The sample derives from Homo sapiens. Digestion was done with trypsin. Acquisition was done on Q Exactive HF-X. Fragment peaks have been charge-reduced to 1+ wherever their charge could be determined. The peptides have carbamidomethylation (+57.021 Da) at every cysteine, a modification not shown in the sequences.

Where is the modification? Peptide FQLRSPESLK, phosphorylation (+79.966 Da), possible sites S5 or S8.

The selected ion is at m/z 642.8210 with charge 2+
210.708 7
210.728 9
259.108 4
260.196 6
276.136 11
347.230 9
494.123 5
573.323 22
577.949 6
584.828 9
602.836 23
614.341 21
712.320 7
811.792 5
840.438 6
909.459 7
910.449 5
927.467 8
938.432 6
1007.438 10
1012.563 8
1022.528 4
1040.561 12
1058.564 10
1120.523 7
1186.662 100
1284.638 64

Ion evidence (y3 at 347.230, y5 at 573.323 and b5 at 712.320) fits S5, not S8. Modification site S5, peptide FQLRS(+79.97)PESLK.

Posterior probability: 99%
Fragment ions:
b2-17	259.108
y2	260.196
b2	276.136
y3	347.230
y5	573.323
b5-98	614.341
b5	712.320
b7-98	840.438
b8-98	927.467
b8-18	1007.438
b9-98	1040.561
b9-18	1120.523
parent	1284.638